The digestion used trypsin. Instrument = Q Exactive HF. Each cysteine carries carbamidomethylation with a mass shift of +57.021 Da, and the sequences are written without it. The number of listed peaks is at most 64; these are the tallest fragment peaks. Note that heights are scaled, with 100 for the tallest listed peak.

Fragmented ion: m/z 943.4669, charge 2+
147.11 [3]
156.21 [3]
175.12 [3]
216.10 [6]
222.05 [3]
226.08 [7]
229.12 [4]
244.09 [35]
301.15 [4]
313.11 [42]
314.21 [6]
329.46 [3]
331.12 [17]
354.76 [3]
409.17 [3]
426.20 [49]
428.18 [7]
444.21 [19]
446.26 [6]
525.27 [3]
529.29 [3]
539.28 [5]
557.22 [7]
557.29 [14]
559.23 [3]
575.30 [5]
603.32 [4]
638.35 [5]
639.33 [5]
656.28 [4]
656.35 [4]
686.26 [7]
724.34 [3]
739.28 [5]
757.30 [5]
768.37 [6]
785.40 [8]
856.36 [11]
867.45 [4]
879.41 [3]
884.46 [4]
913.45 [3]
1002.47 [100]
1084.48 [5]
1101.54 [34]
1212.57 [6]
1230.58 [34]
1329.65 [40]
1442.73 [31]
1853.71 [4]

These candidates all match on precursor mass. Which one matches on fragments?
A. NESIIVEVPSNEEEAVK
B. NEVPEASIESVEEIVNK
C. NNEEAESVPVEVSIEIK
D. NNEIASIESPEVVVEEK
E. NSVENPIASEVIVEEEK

Candidate A: NESIIVEVPSNEEEAVK. For the b and y ions, the match counts are 14 for A, 2 for B, 1 for C, 1 for D and 2 for E.

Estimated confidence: fairly high, 90%
Interpreted peaks: [(147.11, "y1"), (216.10, "a2"), (226.08, "b2-H2O"), (229.12, "VE internal"), (244.09, "b2"), (313.11, "b3-H2O"), (314.21, "SII internal"), (331.12, "b3"), (426.20, "b4-H2O"), (428.18, "PSNE internal"), (444.21, "b4"), (446.26, "y4"), (529.29, "a5"), (539.28, "b5-H2O"), (557.22, "PSNEE internal"), (557.29, "b5"), (575.30, "y5"), (638.35, "b6-H2O"), (639.33, "b6-NH3"), (656.35, "b6"), (686.26, "PSNEEE internal"), (768.37, "b7-NH3"), (785.40, "b7"), (867.45, "b8-NH3"), (1002.47, "y9"), (1101.54, "y10"), (1212.57, "y11-H2O"), (1230.58, "y11"), (1329.65, "y12"), (1442.73, "y13")]